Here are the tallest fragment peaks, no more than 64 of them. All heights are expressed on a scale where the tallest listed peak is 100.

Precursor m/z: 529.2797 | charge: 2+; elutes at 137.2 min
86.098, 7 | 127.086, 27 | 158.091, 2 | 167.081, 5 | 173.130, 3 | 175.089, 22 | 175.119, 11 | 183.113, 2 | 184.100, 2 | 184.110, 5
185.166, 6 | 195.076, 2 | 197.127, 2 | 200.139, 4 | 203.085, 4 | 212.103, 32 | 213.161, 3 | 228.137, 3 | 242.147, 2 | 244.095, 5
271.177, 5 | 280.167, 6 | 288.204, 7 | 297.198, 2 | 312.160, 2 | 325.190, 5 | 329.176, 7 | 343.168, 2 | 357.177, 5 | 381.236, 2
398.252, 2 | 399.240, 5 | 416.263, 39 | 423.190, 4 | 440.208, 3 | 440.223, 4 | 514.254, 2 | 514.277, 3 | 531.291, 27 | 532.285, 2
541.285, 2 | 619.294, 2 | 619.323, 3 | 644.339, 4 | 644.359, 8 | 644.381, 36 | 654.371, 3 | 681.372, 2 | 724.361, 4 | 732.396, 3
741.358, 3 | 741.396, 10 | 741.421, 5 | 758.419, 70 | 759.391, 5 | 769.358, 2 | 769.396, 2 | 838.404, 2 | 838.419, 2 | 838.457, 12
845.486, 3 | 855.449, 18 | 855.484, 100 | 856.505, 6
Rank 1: AMPNIDQLR
Reliability: 99%
Chemical formula: C44H76N14O14S; Error: +5.9 ppm; Share of listed intensity explained: 53%; Backbone bonds with an ion: 7 of 8; Precursor neutral mass: 1056.545 Da; Order taken from the database: A1-M2
Peak annotations:
86.098, 7 Imm-L/I | 127.086, 27 ? | 158.091, 2 y1-17 | 167.081, 5 ? | 173.130, 3 ? | 175.089, 22 a2 | 175.119, 11 y1 | 183.113, 2 ? | 184.100, 2 ? | 184.110, 5 internal PN-28
185.166, 6 ? | 195.076, 2 ? | 197.127, 2 ? | 200.139, 4 internal NI-28 | 203.085, 4 b2 | 212.103, 32 internal PN | 213.161, 3 ? | 228.137, 3 internal NI | 242.147, 2 internal QL | 244.095, 5 internal DQ
271.177, 5 y2-17 | 280.167, 6 ? | 288.204, 7 y2 | 297.198, 2 ? | 312.160, 2 ? | 325.190, 5 internal PNI | 329.176, 7 ? | 343.168, 2 internal NID | 357.177, 5 internal IDQ | 381.236, 2 ?
398.252, 2 y3-18 | 399.240, 5 y3-17 | 416.263, 39 y3 | 423.190, 4 ? | 440.208, 3 ? | 440.223, 4 internal PNID | 514.254, 2 ? | 514.277, 3 ? | 531.291, 27 y4 | 532.285, 2 ?
541.285, 2 ? | 619.294, 2 ? | 619.323, 3 ? | 644.339, 4 ? | 644.359, 8 ? | 644.381, 36 y5 | 654.371, 3 ? | 681.372, 2 ? | 724.361, 4 ? | 732.396, 3 ?
741.358, 3 ? | 741.396, 10 y6-17 | 741.421, 5 ? | 758.419, 70 y6 | 759.391, 5 ? | 769.358, 2 ? | 769.396, 2 ? | 838.404, 2 ? | 838.419, 2 ? | 838.457, 12 ?
845.486, 3 ? | 855.449, 18 ? | 855.484, 100 ? | 856.505, 6 ?

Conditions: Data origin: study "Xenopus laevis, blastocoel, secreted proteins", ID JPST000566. Taxon: Xenopus laevis. Proteome analysis of blastocoel fluid from Xenopus laevis embryos to identify secreted proteins, using sensitive nanoLC-MS/MS with miniaturized spray columns. NanoLC-MS/MS with miniaturized spray columns on Orbitrap Fusion Lumos, TripleTOF 5600 or Q Exactive. Proteolytic enzyme: trypsin.